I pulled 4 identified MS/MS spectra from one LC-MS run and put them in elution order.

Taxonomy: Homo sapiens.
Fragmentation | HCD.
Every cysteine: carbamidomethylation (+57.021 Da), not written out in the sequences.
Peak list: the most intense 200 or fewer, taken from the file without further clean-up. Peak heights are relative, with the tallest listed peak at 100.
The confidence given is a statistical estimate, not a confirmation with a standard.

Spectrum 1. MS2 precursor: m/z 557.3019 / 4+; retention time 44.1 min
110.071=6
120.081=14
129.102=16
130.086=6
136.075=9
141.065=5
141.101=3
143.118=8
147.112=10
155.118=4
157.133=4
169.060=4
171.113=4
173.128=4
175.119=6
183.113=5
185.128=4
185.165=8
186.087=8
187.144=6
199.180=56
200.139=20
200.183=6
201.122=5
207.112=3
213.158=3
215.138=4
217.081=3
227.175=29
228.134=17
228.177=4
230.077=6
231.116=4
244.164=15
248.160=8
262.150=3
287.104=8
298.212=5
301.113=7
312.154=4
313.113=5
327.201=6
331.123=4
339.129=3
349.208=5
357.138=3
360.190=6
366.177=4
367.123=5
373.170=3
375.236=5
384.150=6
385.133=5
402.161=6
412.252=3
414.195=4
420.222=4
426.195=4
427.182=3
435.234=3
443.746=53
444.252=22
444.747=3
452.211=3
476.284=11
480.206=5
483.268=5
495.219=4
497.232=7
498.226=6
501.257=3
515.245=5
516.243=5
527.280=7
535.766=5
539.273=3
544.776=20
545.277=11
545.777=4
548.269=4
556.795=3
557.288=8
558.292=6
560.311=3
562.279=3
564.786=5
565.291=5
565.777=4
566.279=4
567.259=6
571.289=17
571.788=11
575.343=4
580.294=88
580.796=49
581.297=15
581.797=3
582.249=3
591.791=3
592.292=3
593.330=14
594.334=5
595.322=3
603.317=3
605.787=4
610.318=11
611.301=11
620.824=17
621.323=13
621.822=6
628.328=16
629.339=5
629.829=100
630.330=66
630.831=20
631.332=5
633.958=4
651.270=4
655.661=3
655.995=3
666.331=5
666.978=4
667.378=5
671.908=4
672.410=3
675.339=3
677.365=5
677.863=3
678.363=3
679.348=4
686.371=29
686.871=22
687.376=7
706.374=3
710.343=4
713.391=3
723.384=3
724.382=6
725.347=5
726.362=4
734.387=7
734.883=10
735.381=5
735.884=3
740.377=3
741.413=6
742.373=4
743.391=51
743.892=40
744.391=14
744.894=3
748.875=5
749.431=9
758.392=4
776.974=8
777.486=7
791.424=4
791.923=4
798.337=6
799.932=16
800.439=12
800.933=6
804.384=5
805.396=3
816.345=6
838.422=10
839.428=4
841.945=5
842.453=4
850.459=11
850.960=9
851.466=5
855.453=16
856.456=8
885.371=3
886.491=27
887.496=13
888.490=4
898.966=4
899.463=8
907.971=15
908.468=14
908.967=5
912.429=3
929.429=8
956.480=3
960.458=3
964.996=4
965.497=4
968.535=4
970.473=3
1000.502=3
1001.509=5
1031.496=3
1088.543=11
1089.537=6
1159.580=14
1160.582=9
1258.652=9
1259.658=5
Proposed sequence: LLANDTLNIVASDHRPFTTK, near certain, 99%
Modified residues: none | Theoretical neutral mass: 2225.1804 Da | Precursor mass error: -0.9 ppm | Explained intensity: 77% | Backbone bonds with an ion: 17 of 19 | Observed mass: 2225.178 Da
Assignments: 147.112 (y1), 248.160 (y2), 349.208 (y3), 593.330 (y5), 749.431 (y6), 886.491 (y7), 443.746 (y7²⁺), 1001.509 (y8), 501.257 (y8²⁺), 1088.543 (y9), 544.776 (y9²⁺), 1159.580 (y10), 580.294 (y10²⁺), 1258.652 (y11), 629.829 (y11²⁺), 420.222 (y11³⁺), 686.371 (y12²⁺), 743.391 (y13²⁺), 799.932 (y14²⁺), 850.459 (y15²⁺), 907.971 (y16²⁺), 964.996 (y17²⁺), 1000.502 (y18²⁺), 227.175 (b2), 298.212 (b3), 412.252 (b4), 527.280 (b5), 628.328 (b6), 741.413 (b7), 855.453 (b8), 968.535 (b9), 129.102 (y1-H2O), 130.086 (y1-NH3), 435.234 (y7-NH3²⁺), 535.766 (y9-H2O²⁺), 571.289 (y10-H2O²⁺), 620.824 (y11-H2O²⁺), 677.365 (y12-H2O²⁺), 734.387 (y13-H2O²⁺), 734.883 (y13-NH3²⁺), 791.424 (y14-NH3²⁺), 841.945 (y15-NH3²⁺), 898.966 (y16-H2O²⁺), 899.463 (y16-NH3²⁺), 956.480 (y17-NH3²⁺), 610.318 (b6-H2O), 611.301 (b6-NH3), 724.382 (b7-NH3), 838.422 (b8-NH3), 199.180 (a2), 143.118 (int. VA-CO), 157.133 (int. LA-CO), 171.113 (int. VA), 185.128 (int. LA), 185.165 (int. IV-CO), 186.087 (int. AN), 187.144 (int. TL-CO), 200.139 (int. LN-CO), 213.158 (int. IV), 215.138 (int. TL), 217.081 (int. DT), 228.134 (int. LN), 230.077 (int. ND), 301.113 (int. AND), 313.113 (int. NDT-H2O), 327.201 (int. NIV), 331.123 (int. NDT), 373.170 (int. VASD), 402.161 (int. ANDT), 414.195 (int. LAND), 110.071 (imm H), 120.081 (imm F), 200.183 (a2 13C), 228.177 (b2 13C), 444.252 (y7²⁺ 13C), 545.277 (y9²⁺ 13C), 545.777 (y9²⁺ 13C2), 571.788 (y10-H2O²⁺ 13C), 580.796 (y10²⁺ 13C), 581.297 (y10²⁺ 13C2), 581.797 (y10²⁺ 13C3), 594.334 (y5 13C), 621.323 (y11-H2O²⁺ 13C), 621.822 (y11-H2O²⁺ 13C2), 630.330 (y11²⁺ 13C), 630.831 (y11²⁺ 13C2), 631.332 (y11²⁺ 13C3), 677.863 (y12-H2O²⁺ 13C), 678.363 (y12-H2O²⁺ 13C2), 686.871 (y12²⁺ 13C), 687.376 (y12²⁺ 13C2), 735.381 (y13-NH3²⁺ 13C), 735.884 (y13-NH3²⁺ 13C2), 743.892 (y13²⁺ 13C), 744.391 (y13²⁺ 13C2), 744.894 (y13²⁺ 13C3), 791.923 (y14-NH3²⁺ 13C), 800.439 (y14²⁺ 13C), 800.933 (y14²⁺ 13C2), 839.428 (b8-NH3 13C), 842.453 (y15-NH3²⁺ 13C), 850.960 (y15²⁺ 13C), 851.466 (y15²⁺ 13C2), 856.456 (b8 13C), 887.496 (y7 13C), 908.468 (y16²⁺ 13C), 908.967 (y16²⁺ 13C2), 965.497 (y17²⁺ 13C), 1089.537 (y9 13C), 1160.582 (y10 13C), 1259.658 (y11 13C)

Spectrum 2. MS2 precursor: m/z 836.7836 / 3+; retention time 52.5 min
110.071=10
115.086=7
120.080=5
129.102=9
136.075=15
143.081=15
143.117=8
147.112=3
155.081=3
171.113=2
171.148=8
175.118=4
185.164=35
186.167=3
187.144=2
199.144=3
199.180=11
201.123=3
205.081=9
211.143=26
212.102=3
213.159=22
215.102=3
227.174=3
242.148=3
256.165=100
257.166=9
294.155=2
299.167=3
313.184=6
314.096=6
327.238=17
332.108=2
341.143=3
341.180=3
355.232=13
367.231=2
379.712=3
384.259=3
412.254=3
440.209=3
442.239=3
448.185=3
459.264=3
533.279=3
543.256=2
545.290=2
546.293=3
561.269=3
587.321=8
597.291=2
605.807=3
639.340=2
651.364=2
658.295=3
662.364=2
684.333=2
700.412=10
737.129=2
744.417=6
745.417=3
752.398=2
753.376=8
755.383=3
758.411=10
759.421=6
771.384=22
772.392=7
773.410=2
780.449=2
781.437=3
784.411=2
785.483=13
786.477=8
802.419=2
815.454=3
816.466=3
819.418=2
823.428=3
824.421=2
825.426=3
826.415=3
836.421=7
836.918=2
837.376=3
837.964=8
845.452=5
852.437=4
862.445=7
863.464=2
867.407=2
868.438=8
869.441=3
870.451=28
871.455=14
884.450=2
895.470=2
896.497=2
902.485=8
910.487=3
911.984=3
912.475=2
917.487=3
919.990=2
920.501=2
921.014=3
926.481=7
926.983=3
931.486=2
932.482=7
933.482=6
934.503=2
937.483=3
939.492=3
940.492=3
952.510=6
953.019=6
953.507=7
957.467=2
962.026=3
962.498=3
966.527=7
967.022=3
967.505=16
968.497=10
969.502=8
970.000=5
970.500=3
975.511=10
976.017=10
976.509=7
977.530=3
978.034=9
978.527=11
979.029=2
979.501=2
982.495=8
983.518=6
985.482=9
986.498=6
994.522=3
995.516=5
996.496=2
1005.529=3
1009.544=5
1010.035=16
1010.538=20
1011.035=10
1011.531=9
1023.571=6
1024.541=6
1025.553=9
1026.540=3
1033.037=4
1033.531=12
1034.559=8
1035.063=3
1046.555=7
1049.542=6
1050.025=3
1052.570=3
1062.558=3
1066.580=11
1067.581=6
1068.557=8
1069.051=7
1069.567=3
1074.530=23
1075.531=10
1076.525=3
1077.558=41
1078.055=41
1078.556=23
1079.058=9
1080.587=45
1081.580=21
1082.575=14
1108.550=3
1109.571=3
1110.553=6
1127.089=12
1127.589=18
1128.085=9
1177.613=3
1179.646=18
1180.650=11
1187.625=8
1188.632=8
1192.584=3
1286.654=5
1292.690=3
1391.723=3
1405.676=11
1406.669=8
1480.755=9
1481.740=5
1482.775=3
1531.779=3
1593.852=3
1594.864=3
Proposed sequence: AALVGGTTMIIGHVLPDKETSLVDA, very likely, 90%
Modified residues: none | Theoretical neutral mass: 2507.3305 Da | Precursor mass error: -0.6 ppm | Explained intensity: 32% | Backbone bonds with an ion: 13 of 24 | Observed mass: 2507.329 Da
Assignments: 205.081 (y2), 862.445 (y8), 1074.530 (y10), 1187.625 (y11), 1480.755 (y14), 1593.852 (y15), 1077.558 (y21²⁺), 1127.089 (y22²⁺), 143.081 (b2), 256.165 (b3), 355.232 (b4), 412.254 (b5), 802.419 (b9), 952.510 (b19²⁺), 1046.555 (b21²⁺), 845.452 (y16-NH3²⁺), 910.487 (y17-H2O²⁺), 1068.557 (y21-H2O²⁺), 994.522 (b20-NH3²⁺), 115.086 (a2), 327.238 (a4), 384.259 (a5), 294.155 (int. GHV), 341.180 (int. PDK), 459.264 (int. TMII), 110.071 (imm H), 257.166 (b3 13C), 953.019 (b19²⁺ 13C), 1069.051 (y21-H2O²⁺ 13C), 1075.531 (y10 13C), 1076.525 (y10 13C2), 1078.055 (y21²⁺ 13C), 1078.556 (y21²⁺ 13C2), 1079.058 (y21²⁺ 13C3), 1127.589 (y22²⁺ 13C), 1128.085 (y22²⁺ 13C2), 1188.632 (y11 13C), 1594.864 (y15 13C)

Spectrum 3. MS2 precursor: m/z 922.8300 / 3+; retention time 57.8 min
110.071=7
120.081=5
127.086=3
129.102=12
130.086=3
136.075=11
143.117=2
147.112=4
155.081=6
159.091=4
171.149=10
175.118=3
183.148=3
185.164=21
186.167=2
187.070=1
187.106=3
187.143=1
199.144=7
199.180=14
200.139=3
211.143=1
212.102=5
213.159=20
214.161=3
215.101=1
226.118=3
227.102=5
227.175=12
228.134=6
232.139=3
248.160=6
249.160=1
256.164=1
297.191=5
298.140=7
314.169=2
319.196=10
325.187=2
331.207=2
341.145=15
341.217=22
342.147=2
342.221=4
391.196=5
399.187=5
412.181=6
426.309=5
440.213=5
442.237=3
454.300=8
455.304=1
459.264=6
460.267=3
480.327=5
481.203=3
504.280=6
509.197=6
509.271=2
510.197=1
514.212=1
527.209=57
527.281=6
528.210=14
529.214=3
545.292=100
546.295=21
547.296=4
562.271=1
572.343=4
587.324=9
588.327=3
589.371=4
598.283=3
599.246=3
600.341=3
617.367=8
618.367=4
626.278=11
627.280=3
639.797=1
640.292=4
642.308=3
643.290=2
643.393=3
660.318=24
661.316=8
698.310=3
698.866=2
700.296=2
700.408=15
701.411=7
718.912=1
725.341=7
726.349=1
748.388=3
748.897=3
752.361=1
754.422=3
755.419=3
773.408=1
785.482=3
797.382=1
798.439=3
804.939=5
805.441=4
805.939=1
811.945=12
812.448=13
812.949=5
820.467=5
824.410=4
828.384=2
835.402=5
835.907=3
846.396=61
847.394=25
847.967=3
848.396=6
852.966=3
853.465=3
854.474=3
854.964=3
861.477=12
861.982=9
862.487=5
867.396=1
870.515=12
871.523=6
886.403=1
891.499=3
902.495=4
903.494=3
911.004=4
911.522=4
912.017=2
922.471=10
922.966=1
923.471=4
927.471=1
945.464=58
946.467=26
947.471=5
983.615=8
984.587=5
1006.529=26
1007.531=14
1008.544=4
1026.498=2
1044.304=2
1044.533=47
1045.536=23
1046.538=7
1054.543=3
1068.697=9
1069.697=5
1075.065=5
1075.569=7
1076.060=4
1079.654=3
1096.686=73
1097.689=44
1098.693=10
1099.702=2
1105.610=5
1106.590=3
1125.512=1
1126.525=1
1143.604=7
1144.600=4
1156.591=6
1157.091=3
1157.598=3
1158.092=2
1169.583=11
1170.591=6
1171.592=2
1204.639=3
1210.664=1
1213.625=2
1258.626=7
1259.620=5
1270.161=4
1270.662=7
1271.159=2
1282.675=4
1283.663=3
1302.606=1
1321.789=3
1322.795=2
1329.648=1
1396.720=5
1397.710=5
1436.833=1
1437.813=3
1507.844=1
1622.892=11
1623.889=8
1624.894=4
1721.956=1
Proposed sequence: LYPRKGRIIPGADADVVVWDPEATK, near certain, 99%
Modified residues: none | Theoretical neutral mass: 2765.4864 Da | Precursor mass error: -6.6 ppm | Explained intensity: 43% | Backbone bonds with an ion: 12 of 24 | Observed mass: 2765.468 Da
Assignments: 147.112 (y1), 248.160 (y2), 319.196 (y3), 545.292 (y5), 660.318 (y6), 846.396 (y7), 945.464 (y8), 1044.533 (y9), 1143.604 (y10), 1258.626 (y11), 835.402 (y16²⁺), 798.439 (y22³⁺), 911.522 (b17²⁺), 129.102 (y1-H2O), 130.086 (y1-NH3), 527.281 (y5-H2O), 642.308 (y6-H2O), 643.290 (y6-NH3), 828.384 (y7-H2O), 249.160 (a2), 226.118 (int. PGA), 298.140 (int. PEA), 314.169 (int. DVV), 341.145 (int. PGAD), 342.221 (int. RKG), 399.187 (int. PEAT), 412.181 (int. PGADA), 455.304 (int. KGRI), 480.327 (int. RIIP), 527.209 (int. PGADAD), 528.210 (int. WDPE), 136.075 (imm Y), 159.091 (imm W), 342.147 (int. PGAD 13C), 529.214 (int. WDPE 13C), 546.295 (y5 13C), 547.296 (y5 13C2), 661.316 (y6 13C), 835.907 (y16²⁺ 13C), 847.394 (y7 13C), 848.396 (y7 13C2), 912.017 (b17²⁺ 13C), 946.467 (y8 13C), 947.471 (y8 13C2), 1045.536 (y9 13C), 1046.538 (y9 13C2), 1144.600 (y10 13C), 1259.620 (y11 13C)

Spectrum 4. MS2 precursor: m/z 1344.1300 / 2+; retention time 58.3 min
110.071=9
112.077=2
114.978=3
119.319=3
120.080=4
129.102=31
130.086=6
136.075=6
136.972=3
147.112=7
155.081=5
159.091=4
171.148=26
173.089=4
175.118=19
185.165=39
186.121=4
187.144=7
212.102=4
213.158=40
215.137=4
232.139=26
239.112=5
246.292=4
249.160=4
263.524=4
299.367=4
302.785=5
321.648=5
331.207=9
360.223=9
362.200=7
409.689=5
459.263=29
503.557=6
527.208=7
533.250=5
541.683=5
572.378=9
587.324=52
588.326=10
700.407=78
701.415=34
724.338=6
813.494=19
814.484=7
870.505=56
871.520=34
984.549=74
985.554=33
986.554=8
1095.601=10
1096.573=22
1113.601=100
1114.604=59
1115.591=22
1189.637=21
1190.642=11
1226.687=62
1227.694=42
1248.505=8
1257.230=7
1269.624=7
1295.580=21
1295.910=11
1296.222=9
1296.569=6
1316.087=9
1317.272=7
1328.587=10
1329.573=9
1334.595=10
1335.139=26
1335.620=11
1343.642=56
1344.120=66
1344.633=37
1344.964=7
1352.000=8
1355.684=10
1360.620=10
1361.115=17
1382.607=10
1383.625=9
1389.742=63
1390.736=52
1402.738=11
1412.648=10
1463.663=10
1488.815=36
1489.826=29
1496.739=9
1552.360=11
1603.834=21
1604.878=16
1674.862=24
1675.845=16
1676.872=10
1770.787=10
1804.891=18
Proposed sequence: [+42.0106]-VNDDCTHEADVYIENGIIQQVGR, very likely, 90%
Modified residues: acetylation on the N-terminus | Theoretical neutral mass: 2686.2293 Da | Precursor mass error: +6.0 ppm | Explained intensity: 59% | Backbone bonds with an ion: 15 of 22 | Observed mass: 2686.245 Da
Assignments: 175.118 (y1), 232.139 (y2), 331.207 (y3), 459.263 (y4), 587.324 (y5), 700.407 (y6), 813.494 (y7), 870.505 (y8), 984.549 (y9), 1113.601 (y10), 1226.687 (y11), 1389.742 (y12), 1488.815 (y13), 1603.834 (y14), 1674.862 (y15), 1095.601 (y10-H2O), 1096.573 (y10-NH3), 1335.620 (precursor-NH3²⁺), 1344.120 (precursor²⁺), 239.112 (int. TH), 110.071 (imm H), 136.075 (imm Y), 588.326 (y5 13C), 701.415 (y6 13C), 985.554 (y9 13C), 986.554 (y9 13C2), 1114.604 (y10 13C), 1227.694 (y11 13C), 1344.633 (precursor²⁺ 13C), 1390.736 (y12 13C), 1489.826 (y13 13C)